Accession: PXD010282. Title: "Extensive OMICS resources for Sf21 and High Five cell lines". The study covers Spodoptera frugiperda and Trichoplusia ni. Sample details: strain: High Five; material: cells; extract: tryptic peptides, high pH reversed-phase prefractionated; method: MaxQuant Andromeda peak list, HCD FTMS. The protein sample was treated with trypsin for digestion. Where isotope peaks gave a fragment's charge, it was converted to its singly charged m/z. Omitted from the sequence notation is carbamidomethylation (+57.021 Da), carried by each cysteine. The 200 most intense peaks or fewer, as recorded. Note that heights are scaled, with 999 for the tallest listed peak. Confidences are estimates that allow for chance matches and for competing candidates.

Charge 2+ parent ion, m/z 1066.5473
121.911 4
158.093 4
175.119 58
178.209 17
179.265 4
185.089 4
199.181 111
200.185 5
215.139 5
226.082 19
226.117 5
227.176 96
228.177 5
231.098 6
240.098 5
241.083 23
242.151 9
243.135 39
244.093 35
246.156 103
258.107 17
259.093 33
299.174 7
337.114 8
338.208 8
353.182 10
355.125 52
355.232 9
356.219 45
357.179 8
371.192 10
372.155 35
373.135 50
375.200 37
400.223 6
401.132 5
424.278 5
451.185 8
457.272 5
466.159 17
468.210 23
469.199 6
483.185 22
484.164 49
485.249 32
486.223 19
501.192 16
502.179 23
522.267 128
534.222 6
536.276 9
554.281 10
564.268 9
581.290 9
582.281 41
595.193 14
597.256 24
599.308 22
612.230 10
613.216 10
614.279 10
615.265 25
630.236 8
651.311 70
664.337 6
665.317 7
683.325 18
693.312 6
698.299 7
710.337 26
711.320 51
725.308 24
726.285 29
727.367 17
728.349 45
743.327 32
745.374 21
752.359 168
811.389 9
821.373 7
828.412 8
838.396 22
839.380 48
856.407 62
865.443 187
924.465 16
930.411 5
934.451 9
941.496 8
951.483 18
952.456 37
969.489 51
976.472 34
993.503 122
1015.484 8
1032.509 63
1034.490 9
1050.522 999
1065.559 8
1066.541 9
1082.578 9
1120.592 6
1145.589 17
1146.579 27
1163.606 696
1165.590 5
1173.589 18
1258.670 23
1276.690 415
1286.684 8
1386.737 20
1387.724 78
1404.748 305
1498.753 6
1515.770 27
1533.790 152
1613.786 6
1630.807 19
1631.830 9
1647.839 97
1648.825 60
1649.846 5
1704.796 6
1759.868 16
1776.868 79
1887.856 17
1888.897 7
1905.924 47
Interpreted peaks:
  158.093 y1-NH3+
  175.119 y1+
  199.181 a2+
  200.185 a2+ 13C
  215.139 internal-LT
  226.082 internal-EN-H2O
  227.176 b2+
  228.177 b2+ 13C
  231.098 internal-TE
  240.098 internal-EQ-H2O
  241.083 internal-EE-H2O
  242.151 internal-QL
  243.135 internal-LE
  244.093 internal-EN
  246.156 y2+
  258.107 internal-EQ
  259.093 internal-EE
  299.174 internal-LGQ
  338.208 b3-H2O+
  353.182 internal-EQL-H2O
  355.125 internal-EEN-H2O
  355.232 internal-QLL
  356.219 b3+
  371.192 internal-EQL
  372.155 internal-NEQ
  373.135 internal-EEN
  375.200 y3+
  400.223 internal-GQLT
  486.223 internal-LEEN
  501.192 internal-ENEQ
  502.179 internal-EENE
  522.267 y4+
  581.290 b5-H2O+
  582.281 b5-NH3+
  599.308 b5+
  651.311 y5+
  710.337 b6-H2O+
  711.320 b6-NH3+
  728.349 b6+
  752.359 y6+
  828.412 a7+
  838.396 b7-H2O+
  839.380 b7-NH3+
  856.407 b7+
  865.443 y7+
  941.496 a8+
  951.483 b8-H2O+
  952.456 b8-NH3+
  969.489 b8+
  976.472 y8-NH3+
  993.503 y8+
  1032.509 y9-H2O+
  1050.522 y9+
  1082.578 b9+
  1145.589 y10-H2O+
  1146.579 y10-NH3+
  1163.606 y10+
  1258.670 y11-H2O+
  1276.690 y11+
  1386.737 y12-H2O+
  1387.724 y12-NH3+
  1404.748 y12+
  1515.770 y13-H2O+
  1533.790 y13+
  1630.807 y14-NH3+
  1647.839 y14+
  1759.868 y15-NH3+
  1776.868 y15+
  1888.897 y16-NH3+
  1905.924 y16+
Top candidate: LLEENEQLLGQLTEFEAR
ID confidence: 99%
Modified residues: none; Formula: C93H150N24O33; Calculated monoisotopic mass: 2131.0797 Da; Error: +0.2 ppm; Share of listed intensity explained: 87%; Backbone bonds with an ion: 16 of 17; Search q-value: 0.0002; Observed mass: 2131.080 Da